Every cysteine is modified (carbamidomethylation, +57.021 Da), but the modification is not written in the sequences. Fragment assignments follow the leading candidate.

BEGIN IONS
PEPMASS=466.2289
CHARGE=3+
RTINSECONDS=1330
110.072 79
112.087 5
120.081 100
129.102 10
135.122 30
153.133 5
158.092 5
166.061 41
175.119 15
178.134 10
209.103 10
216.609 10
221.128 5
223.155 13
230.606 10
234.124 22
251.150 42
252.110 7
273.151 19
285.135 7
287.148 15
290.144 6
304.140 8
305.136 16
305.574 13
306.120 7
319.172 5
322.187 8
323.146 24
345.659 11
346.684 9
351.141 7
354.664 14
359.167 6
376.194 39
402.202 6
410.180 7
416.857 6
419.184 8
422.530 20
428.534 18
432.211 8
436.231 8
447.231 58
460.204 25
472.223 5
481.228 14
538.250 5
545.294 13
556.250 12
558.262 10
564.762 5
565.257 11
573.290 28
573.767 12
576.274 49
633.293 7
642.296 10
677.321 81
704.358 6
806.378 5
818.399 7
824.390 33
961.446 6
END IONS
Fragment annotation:
* 110.072 = imm. H
* 112.087 = imm. R-NH3
* 120.081 = imm. F
* 158.092 = y1-NH3
* 175.119 = y1
* 209.103 = int(HA)
* 223.155 = a2
* 251.150 = b2
* 252.110 = int(NH)
* 285.135 = int(HF)
* 287.148 = b5^2+
* 319.172 = y3
* 322.187 = b3
* 323.146 = int(HAN)
* 359.167 = y4-NH3
* 376.194 = y4
* 402.202 = b7-H2O^2+
* 428.534 = y12^3+
* 436.231 = b4
* 447.231 = y5
* 460.204 = int(HANH)
* 472.223 = y9-H2O^2+
* 481.228 = y9^2+
* 538.250 = y10^2+
* 545.294 = a5
* 558.262 = y6-H2O
* 564.762 = y11-H2O^2+
* 565.257 = y11-NH3^2+
* 573.290 = b5
* 573.767 = y11^2+
* 576.274 = y6
* 633.293 = y12-H2O^2+
* 642.296 = y12^2+
* 677.321 = y7
* 806.378 = y8-H2O
* 824.390 = y8
* 961.446 = y9
Rank 1: IHANHFTEAGGSR, 99%
PTMs: none
Calculated monoisotopic mass: 1395.6644 Da
Precursor mass error: +0.4 ppm
Backbone bonds with an ion: 11 of 12
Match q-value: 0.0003
Protein's organism: Mus musculus
Cleavage: one end was not made by the enzyme

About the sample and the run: The specimen is from Mus musculus. Sample conditions: treatment: pulsed SILAC heavy lysine diet. Digestion protease: trypsin. The experiment used HCD for fragmentation.